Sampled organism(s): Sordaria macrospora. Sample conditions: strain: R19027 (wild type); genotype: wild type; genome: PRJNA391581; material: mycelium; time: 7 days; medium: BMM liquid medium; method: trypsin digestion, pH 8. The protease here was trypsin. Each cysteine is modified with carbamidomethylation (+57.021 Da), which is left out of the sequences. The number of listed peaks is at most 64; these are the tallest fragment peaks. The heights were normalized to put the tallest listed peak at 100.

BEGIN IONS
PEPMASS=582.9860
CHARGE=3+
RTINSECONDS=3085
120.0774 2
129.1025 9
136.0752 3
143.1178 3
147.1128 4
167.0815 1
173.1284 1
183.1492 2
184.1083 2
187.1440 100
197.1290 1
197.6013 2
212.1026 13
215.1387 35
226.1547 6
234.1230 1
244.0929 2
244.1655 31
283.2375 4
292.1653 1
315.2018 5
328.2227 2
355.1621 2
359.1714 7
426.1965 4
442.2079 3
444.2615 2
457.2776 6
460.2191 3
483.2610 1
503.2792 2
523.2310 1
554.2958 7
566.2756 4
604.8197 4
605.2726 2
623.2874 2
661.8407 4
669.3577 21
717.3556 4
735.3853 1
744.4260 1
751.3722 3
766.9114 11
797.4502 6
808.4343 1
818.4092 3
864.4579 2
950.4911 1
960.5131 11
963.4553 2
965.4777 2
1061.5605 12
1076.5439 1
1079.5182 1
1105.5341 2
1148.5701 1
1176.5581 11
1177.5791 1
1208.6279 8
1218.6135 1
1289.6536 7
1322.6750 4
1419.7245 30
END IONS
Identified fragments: 147.11 -> y1 +K; 244.17 -> y2 +P; 315.20 -> y3 +A; 457.28 -> y5 +AA; 669.36 -> y7 +PD; 797.45 -> y8 +K; 960.51 -> y9 +Y; 1061.56 -> y10 +T; 1208.63 -> y11 +F; 604.82 -> y11(2+); 1322.68 -> y12 +N; 661.84 -> y12(2+); 1419.72 -> y13 +P; 766.91 -> y14(2+) +L; 215.14 -> b2 +TI; 328.22 -> b3 +L; 950.49 -> b8; 129.10 -> y1-H2O; 226.15 -> y2-H2O; 554.30 -> y6-H2O; 197.13 -> b2-H2O; 187.14 -> a2; 184.11 -> internal PN-CO; 212.10 -> internal PN; 292.17 -> internal YK; 355.16 -> internal PDAA; 359.17 -> internal PNF; 426.20 -> internal PDAAA; 460.22 -> internal PNFT; 751.37 -> internal PNFTYK; 136.08 -> Imm-Y
Ranking:
1. TILPNFTYKPDAAAPK: high, 99%
Elemental formula: C82H127N19O23
Monoisotopic mass: 1745.9352 Da
Explained intensity: 82%
Bond coverage: 12 of 15
Taxon: Sordaria macrospora
Order taken from the database: T1-I2, P10-D11